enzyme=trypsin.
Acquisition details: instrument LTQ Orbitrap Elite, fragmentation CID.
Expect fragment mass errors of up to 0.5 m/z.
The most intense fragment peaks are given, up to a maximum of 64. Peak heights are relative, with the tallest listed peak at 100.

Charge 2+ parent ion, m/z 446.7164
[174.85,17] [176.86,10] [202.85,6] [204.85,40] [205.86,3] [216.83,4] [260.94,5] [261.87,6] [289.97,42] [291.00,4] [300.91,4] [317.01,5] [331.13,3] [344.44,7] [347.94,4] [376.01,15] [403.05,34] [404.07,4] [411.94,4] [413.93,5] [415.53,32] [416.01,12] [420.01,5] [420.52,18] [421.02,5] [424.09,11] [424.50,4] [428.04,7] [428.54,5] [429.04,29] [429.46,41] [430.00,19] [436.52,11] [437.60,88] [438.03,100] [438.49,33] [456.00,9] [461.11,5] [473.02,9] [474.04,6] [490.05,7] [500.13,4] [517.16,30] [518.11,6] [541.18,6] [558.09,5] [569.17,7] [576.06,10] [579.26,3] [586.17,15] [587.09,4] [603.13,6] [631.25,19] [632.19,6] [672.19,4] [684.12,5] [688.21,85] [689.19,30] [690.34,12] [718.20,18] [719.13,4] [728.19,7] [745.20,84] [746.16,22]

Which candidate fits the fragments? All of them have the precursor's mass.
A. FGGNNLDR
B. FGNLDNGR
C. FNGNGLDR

Candidate A, FGGNNLDR.

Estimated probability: 0.99
Explained peaks:
| m/z | ion |
|---|---|
| 174.85 | y1 |
| 289.97 | y2 |
| 403.05 | y3 |
| 517.16 | y4 |
| 631.25 | y5 |
| 688.21 | y6 |
| 745.20 | y7 |
| 204.85 | b2 |
| 376.01 | b4 |
| 490.05 | b5 |
| 603.13 | b6 |
| 718.20 | b7 |
| 500.13 | y4-NH3 |
| 728.19 | y7-NH3 |
| 473.02 | b5-NH3 |
| 586.17 | b6-NH3 |
| 176.86 | a2 |
| 438.03 | precursor-H2O++ |
| 404.07 | y3 M+1 |
| 518.11 | y4 M+1 |
| 587.09 | b6-NH3 M+1 |
| 632.19 | y5 M+1 |
| 689.19 | y6 M+1 |
| 719.13 | b7 M+1 |
| 746.16 | y7 M+1 |